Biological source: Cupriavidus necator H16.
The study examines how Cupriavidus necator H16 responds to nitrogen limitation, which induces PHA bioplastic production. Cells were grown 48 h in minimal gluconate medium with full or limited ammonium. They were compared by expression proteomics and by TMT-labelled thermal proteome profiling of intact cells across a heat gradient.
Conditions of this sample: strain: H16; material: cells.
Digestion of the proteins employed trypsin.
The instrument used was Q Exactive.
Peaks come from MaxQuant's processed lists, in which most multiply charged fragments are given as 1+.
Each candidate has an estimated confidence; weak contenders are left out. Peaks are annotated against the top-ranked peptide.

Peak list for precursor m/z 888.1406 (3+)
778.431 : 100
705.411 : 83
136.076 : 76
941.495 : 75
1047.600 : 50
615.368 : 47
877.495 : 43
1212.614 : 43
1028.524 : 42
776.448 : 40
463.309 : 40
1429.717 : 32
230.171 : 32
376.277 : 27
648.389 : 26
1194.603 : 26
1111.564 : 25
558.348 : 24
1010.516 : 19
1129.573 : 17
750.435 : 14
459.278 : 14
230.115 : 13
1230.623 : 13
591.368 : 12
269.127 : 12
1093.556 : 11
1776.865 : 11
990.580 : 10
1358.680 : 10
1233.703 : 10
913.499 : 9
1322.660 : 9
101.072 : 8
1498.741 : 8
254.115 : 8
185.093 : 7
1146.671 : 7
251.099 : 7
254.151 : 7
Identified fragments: y1 +K[+229.1629] 376.28, y2 +S 463.31, y3 +Q 591.37, y4 +G 648.39, y5 +G 705.41, y6 +A 776.45, y7 +T 877.50, y8 +L 990.58, y9 +G 1047.60, y10 +V 1146.67, y11 +S 1233.70, b3 +[+229.1629]-GAT 459.28, b4 +V 558.35, b5 +G 615.37, b6 +Y 778.43, b7 +Y 941.50, b8 +S 1028.52, b9 +T 1129.57, b10 +T 1230.62, b11 +Q 1358.68, b12 +A 1429.72, b8-18 1010.52, b9-18 1111.56, b10-18 1212.61, b13-18 1498.74, a6 750.44, a7 913.50, TQ internal 230.12, Imm-Q 101.07, Imm-Y 136.08, cleaved tag 230.17
Interpretation: [+229.1629]-GATVGYYSTTQASVGLTAGGQSK[+229.1629] [confident, 99%]
Mods: a TMT 6/10/11-plex tag on the N-terminus and a TMT 6/10/11-plex tag on K23
Calculated mass: 2661.4016 Da
Share of listed intensity explained: 91%
Bond coverage: 20 of 22
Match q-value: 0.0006
Neutral mass: 2661.400 Da